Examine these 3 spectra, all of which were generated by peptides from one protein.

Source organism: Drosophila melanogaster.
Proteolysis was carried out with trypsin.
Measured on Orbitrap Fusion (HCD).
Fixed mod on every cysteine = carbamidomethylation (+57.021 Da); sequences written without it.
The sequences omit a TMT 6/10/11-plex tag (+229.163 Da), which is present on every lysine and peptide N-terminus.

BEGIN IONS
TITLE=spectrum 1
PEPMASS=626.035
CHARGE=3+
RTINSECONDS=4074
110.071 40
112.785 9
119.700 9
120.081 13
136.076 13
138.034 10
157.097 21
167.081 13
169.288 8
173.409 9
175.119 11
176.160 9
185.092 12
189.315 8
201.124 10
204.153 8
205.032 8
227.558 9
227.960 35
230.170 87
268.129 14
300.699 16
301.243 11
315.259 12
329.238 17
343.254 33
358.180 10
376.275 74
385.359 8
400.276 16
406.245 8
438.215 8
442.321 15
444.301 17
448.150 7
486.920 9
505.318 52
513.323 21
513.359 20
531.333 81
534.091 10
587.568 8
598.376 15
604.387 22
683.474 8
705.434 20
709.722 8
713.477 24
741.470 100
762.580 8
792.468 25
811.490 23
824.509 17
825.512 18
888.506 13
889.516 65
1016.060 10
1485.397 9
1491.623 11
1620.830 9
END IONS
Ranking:
* ITSPLM[Oxidation]VPSTVEK 99%
Peak assignments: y1 +K at 376.275, y2 +E at 505.318, y3 +V at 604.387, y4 +T at 705.434, y5 +S at 792.468, y6 +P at 889.516, b1 +I at 343.254, b2 +T at 444.301, b3 +S at 531.333, b5 +PL at 741.470, b6 +M[Oxidation] at 888.506, b3-H2O at 513.323, b6-CH4SO at 824.509, a1 at 315.259, a5 at 713.477, int. SP-CO at 157.097, int. SP-H2O at 167.081, int. SP at 185.092, int. TV at 201.124, int. PLM[Oxidation] at 358.180, cleaved tag at 230.170, b6-CH4SO iso1 at 825.512

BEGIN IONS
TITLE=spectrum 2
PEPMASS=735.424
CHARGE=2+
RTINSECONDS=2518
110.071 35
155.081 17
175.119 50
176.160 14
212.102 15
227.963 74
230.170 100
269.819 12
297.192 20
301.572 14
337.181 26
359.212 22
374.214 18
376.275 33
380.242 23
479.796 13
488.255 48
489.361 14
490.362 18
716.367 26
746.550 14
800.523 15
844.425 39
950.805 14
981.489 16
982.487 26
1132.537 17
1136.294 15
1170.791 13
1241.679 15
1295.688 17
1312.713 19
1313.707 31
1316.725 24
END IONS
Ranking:
* EEVEQHIK 99%
Peak assignments: y1 +K at 376.275, y2 +I at 489.361, b1 +E at 359.212, b2 +E at 488.255, b4 +VE at 716.367, b5 +Q at 844.425, b6 +H at 981.489, imm. H at 110.071, cleaved tag at 230.170

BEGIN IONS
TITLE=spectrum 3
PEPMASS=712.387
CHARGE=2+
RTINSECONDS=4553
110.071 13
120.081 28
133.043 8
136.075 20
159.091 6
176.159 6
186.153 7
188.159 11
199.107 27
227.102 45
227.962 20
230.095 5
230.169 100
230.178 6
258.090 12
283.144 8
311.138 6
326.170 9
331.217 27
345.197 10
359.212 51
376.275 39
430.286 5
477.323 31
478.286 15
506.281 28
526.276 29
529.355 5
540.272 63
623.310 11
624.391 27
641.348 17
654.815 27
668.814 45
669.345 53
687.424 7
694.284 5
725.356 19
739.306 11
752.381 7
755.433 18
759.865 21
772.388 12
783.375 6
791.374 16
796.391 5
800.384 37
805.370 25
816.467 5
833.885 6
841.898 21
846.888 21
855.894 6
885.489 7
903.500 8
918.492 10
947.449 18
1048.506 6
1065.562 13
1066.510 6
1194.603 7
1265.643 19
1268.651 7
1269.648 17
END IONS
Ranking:
* EFYMFTK 99%
Peak assignments: y1 +K at 376.275, y2 +T at 477.323, y3 +F at 624.391, y4 +M at 755.433, y5 +Y at 918.492, y6 +F at 1065.562, b1 +E at 359.212, b2 +F at 506.281, b3 +Y at 669.345, b4 +M at 800.384, b5 +F at 947.449, b6 +T at 1048.506, a1 at 331.217, a2 at 478.286, a3 at 641.348, a4 at 772.388, imm. F at 120.081, imm. Y at 136.075, cleaved tag at 230.169

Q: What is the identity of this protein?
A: Proteasome subunit alpha type-5 (Prosalpha5, Q95083).

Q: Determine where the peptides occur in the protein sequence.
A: ITSPLMVPSTVEK (54-66), EFYMFTK (227-233), EEVEQHIK (234-241).

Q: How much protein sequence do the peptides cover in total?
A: 28 of its 244 residues (11%).